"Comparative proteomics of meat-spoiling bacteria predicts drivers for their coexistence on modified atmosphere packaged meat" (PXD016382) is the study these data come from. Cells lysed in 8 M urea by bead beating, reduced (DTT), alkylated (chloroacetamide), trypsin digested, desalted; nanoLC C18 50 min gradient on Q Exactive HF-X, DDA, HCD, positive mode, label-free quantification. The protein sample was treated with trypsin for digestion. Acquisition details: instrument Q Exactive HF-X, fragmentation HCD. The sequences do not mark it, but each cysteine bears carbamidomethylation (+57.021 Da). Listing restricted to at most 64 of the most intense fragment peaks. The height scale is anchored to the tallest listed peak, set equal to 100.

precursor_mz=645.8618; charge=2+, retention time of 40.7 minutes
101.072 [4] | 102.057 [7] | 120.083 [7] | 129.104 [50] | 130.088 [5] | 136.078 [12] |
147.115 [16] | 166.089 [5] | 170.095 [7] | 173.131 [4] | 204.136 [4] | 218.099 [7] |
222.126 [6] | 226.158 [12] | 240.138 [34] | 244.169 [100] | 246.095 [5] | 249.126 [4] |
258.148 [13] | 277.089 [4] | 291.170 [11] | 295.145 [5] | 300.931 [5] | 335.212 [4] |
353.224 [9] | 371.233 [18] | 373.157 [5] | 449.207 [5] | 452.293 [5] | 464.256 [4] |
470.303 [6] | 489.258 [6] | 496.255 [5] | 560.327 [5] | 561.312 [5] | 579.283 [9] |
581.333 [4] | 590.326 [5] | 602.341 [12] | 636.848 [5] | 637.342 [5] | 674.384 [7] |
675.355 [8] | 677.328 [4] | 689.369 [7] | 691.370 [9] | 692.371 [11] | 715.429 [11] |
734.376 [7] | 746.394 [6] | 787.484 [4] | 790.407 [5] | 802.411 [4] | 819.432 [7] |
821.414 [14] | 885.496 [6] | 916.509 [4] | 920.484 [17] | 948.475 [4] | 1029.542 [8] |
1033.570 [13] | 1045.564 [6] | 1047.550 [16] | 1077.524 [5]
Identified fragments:
y1	147.115
y2	244.169
y5	579.283
y6	692.371
y7	821.414
y8	920.484
y9	1033.570
y10^2+	581.333
b2	258.148
b3	371.233
b4	470.303
b9	1047.550
y1-18	129.104
y1-17	130.088
y2-18	226.158
b2-18	240.138
b3-18	353.224
b4-18	452.293
b5-18^2+	291.170
b9-18	1029.542
a1	102.057
prec-18^2+	636.848
prec-17^2+	637.342
LGYD internal	449.207
imm Y	136.078
Sequence: EKLVELGYDPK
ID confidence: high, 99%
PTMs: none | Elemental formula: C59H95N13O19 | Calculated mass: 1289.6867 Da | Precursor error: +17.3 ppm | Share of listed intensity explained: 64% | Bonds covered: 8 of 10 | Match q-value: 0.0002 | Order not fixed by the main ion series: G7-D9